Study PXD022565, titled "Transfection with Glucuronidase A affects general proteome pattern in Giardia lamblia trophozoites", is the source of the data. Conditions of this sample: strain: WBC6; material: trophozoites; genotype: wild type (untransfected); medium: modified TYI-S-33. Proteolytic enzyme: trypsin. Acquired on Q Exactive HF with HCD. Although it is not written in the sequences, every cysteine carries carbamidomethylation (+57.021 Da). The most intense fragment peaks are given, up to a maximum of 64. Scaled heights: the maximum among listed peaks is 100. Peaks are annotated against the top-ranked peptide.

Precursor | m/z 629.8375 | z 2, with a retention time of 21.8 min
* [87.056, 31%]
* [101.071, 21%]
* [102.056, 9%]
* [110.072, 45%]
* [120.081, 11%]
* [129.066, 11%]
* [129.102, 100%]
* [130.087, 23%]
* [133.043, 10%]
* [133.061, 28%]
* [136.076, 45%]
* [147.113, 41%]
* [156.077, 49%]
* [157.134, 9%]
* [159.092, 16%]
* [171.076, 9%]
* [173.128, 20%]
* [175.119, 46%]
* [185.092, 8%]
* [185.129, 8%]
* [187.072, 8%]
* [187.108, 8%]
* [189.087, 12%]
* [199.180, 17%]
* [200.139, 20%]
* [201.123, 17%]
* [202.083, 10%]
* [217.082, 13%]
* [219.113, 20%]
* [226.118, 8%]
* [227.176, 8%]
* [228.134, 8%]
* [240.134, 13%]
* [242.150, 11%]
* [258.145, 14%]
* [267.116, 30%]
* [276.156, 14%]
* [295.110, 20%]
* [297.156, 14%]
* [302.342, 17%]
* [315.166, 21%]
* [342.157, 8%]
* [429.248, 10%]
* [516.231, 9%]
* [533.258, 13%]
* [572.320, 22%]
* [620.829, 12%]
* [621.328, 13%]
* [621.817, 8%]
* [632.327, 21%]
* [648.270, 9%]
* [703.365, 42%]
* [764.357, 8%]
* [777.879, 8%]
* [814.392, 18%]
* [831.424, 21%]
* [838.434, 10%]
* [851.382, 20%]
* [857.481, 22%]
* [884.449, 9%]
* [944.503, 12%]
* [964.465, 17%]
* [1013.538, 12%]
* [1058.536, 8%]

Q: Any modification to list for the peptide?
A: Negative.

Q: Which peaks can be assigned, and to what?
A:
  147.11 y(1)+ +K
  276.16 y(2)+ +E
  533.26 y(4)+ +QE
  632.33 y(5)+ +V
  703.37 y(6)+ +A
  831.42 y(7)+ +Q
  944.50 y(8)+ +L
  1058.54 y(9)+ +N
  201.12 b(2)+ +LS
  315.17 b(3)+ +N
  129.10 y(1)-H2O+
  130.09 y(1)-NH3+
  258.15 y(2)-H2O+
  516.23 y(4)-NH3+
  814.39 y(7)-NH3+
  297.16 b(3)-H2O+
  173.13 a(2)+
  620.83 parent-H2O++
  621.33 parent-NH3++
  87.06 imm(N)
  101.07 imm(Q)
  102.06 imm(E)

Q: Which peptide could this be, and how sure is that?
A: LSNLQAVQEEK
Match confidence: high, 99%
Lower-ranked matches: -

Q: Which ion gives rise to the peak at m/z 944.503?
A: The m/z 944.503 peak is y(8)+, meaning the last 8 residues (LQAVQEEK), charge 1+.

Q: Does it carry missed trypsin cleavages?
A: Missed sites: 0.